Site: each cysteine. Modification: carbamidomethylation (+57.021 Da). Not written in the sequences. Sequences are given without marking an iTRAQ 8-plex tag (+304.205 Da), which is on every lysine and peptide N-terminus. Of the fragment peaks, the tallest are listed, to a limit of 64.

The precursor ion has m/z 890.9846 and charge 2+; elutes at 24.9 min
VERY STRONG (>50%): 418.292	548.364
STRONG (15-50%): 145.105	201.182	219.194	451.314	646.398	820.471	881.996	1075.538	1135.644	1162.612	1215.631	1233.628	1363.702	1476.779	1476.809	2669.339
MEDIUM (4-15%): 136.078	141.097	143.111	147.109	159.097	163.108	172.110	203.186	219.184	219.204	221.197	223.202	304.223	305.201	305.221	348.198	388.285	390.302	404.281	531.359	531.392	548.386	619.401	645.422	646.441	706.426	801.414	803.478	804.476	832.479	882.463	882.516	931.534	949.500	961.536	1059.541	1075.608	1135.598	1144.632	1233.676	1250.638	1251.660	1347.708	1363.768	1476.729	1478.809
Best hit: IIDWENSAPK
Chance of being right: 99%
Formula: C67[13C]14H129N19[15N]2O23
Intensity explained: 50%
Cleavages seen: 9 of 9
Measured neutral mass: 1779.955 Da
Marked peaks:
mz,ion
451.314,y1
548.364,y2
619.401,y3
706.426,y4
820.471,y5
949.500,y6
1135.598,y7
1250.638,y8
1363.702,y9
418.292,b1
646.398,b3
832.479,b4
961.536,b5
1075.538,b6
1162.612,b7
1233.628,b8
1215.631,b8-18
390.302,a1
804.476,a4
881.996,precursor-18^2
882.463,precursor-17^2
1251.660,y8 isotope

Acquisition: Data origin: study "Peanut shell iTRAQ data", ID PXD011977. The biological material was derived from Arachis hypogaea. Recorded for this sample: run type: fraction series; material: shell; extract: high-pH reversed-phase peptide fraction; itraq channels: mixed treatment conditions. For digestion, trypsin was used. These spectra were measured on TripleTOF 5600.